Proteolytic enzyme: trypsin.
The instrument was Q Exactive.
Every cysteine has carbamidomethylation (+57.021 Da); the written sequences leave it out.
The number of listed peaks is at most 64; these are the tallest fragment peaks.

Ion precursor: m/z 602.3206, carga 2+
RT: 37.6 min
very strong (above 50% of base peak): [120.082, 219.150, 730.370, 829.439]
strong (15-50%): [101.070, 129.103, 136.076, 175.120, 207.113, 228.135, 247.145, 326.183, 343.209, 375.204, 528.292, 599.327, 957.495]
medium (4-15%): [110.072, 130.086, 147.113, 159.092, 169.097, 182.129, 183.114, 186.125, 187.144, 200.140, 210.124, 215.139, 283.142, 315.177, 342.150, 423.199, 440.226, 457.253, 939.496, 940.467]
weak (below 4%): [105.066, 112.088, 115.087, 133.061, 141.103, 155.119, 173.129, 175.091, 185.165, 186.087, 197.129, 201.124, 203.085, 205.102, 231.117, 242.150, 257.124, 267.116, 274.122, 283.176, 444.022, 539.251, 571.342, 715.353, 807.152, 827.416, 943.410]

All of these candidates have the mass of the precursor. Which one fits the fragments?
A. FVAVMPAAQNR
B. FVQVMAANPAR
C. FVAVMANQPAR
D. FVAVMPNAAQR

B. Matched b and y fragment ions: 3 for A, 10 for B, 4 for C and 3 for D.

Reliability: 0.99
Annotation:
ion	m/z
y1	175.12
y3	343.21
y4	457.25
y5	528.29
y6	599.33
y7	730.37
y8	829.44
y9	957.50
b2	247.15
b3	375.20
y3-NH3	326.18
y4-NH3	440.23
b9-H2O	940.47
a2	219.15
int PA-CO	141.10
int PA	169.10
int MA-CO	175.09
int AN	186.09
int VQ-CO	200.14
int MA	203.09
int VQ	228.14
int VM	231.12
int AAN	257.12
int MAA	274.12
int ANP	283.14
immonium R-NH3	112.09
immonium F	120.08